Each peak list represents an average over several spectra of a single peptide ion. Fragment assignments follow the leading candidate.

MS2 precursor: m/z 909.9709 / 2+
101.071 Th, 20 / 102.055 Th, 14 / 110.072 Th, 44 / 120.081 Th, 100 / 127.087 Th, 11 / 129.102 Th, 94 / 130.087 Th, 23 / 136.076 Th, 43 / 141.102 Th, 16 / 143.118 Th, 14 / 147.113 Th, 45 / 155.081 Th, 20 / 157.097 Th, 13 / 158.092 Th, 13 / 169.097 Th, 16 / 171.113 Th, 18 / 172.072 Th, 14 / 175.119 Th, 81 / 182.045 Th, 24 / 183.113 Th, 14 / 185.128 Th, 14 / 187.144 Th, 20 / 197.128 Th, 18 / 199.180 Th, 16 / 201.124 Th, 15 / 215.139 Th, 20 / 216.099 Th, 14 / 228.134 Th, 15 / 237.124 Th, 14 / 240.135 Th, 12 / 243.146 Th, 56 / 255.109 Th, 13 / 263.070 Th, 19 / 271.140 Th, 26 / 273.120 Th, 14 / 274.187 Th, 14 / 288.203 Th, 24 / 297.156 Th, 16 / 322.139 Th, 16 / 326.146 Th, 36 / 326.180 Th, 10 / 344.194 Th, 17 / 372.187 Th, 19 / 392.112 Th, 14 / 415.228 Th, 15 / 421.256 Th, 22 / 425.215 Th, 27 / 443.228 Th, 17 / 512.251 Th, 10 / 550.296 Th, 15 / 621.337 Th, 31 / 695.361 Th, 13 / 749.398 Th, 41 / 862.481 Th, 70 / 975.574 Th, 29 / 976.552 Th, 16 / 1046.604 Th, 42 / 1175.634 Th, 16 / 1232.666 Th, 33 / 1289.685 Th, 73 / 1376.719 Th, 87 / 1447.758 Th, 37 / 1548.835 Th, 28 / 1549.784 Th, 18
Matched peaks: 175.119 [y1 +R] | 274.187 [y2 +V] | 421.256 [y3 +F] | 550.296 [y4 +E] | 621.337 [y5 +A] | 749.398 [y6 +Q] | 862.481 [y7 +L] | 975.574 [y8 +I] | 1046.604 [y9 +A] | 1175.634 [y10 +E] | 1232.666 [y11 +G] | 1289.685 [y12 +G] | 1376.719 [y13 +S] | 1447.758 [y14 +A] | 172.072 [b3 +GGG] | 271.140 [b4 +V] | 372.187 [b5 +T] | 443.228 [b6 +A] | 158.092 [y1-17] | 425.215 [b6-18] | 512.251 [b7-18] | 243.146 [a4] | 344.194 [a5] | 415.228 [a6] | 129.102 [internal GV-28] | 157.097 [internal GV] | 183.113 [internal VT-18] | 185.128 [internal AI] | 201.124 [internal VT] | 216.099 [internal ASG] | 273.120 [internal ASGG] | 101.071 [immonium Q] | 102.055 [immonium E] | 120.081 [immonium F]
Top hit: GGGVTASGGEAILQAEFVR
Estimated probability: 99%
Close rivals: none in contention
Modified residues: none; Share of listed intensity explained: 65%; Bonds covered: 16 of 18; Organism: Escherichia coli

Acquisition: Sample origin: Escherichia coli. Ions fragmented via HCD.